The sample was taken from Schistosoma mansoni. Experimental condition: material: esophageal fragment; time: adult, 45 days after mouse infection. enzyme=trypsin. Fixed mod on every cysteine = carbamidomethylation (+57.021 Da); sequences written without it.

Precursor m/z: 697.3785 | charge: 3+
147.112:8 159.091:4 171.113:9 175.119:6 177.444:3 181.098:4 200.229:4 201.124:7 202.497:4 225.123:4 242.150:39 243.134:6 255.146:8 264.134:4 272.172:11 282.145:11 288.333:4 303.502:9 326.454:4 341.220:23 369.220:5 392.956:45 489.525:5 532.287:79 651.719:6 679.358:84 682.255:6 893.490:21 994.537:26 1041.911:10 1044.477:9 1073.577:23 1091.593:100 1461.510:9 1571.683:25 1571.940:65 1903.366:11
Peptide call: IQVLESSELPTTLFPYPR [99%]
Modified residues: none
Theoretical neutral mass: 2089.1096 Da
Precursor mass error: +2.0 ppm
Precursor neutral mass: 2089.114 Da
Order taken from the database: I1-Q2, L4-L9, T12-L13, P15-Y16
Peak identities: 175.12 y1, 225.12 b2-NH3, 242.15 b2, 243.13 LE internal, 255.15 y2-NH3, 272.17 y2, 341.22 b3, 532.29 y4, 679.36 y5, 893.49 y7, 994.54 y8, 1073.58 y9-H2O, 1091.59 y9